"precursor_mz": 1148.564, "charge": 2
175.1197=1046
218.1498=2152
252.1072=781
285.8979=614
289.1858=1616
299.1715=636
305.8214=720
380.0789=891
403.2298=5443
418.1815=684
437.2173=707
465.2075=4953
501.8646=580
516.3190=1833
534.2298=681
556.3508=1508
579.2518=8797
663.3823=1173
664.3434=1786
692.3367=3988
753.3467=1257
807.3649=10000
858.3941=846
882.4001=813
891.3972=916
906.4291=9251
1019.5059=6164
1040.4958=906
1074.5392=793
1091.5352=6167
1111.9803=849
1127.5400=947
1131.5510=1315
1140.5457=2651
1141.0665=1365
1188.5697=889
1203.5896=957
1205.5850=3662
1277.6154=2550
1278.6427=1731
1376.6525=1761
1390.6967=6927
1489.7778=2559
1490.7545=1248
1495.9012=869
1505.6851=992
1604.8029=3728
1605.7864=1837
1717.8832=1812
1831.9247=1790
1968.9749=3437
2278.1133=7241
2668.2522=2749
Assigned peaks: [(175.1197, "y1"), (807.3649, "y7"), (906.4291, "y8"), (1019.5059, "y9"), (1205.5850, "y11"), (1091.5352, "b8"), (1277.6154, "b10"), (1390.6967, "b11"), (1489.7778, "b12"), (1188.5697, "y11-NH3")]
Assignment: FFHKLM[Oxidation]RDEGLVGSDEPFR
Reliability: strong, 90%
Modifications: oxidation on M6 | Formula: C103H154N28O30S | Theoretical neutral mass: 2295.1106 Da | Share of listed intensity explained: 37% | Bonds covered: 5 of 18 | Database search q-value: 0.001 | Protein match: Leucine--tRNA ligase (leuS, A0ABD7K6J5) | Location: 555-573 | Species: Pseudomonas aeruginosa | Neutral mass: 2295.113 Da | Order not fixed by the main ion series: F1-D8, E9-G10, G13-F18

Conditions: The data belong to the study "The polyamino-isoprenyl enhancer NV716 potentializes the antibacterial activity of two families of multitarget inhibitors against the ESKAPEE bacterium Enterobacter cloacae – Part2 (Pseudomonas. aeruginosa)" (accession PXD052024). This one is from Pseudomonas aeruginosa BWHPSA046. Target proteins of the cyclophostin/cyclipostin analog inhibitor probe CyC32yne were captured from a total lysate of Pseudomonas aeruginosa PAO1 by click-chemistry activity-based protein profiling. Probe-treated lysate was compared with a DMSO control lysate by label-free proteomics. The sample: strain: PAO1; material: total cell lysate; extract: streptavidin enrichment of desthiobiotin-clicked proteins. Digestion of the proteins employed trypsin. Acquisition was done on Q Exactive Plus. Fragments with a clear isotope pattern were recalculated as singly charged ions.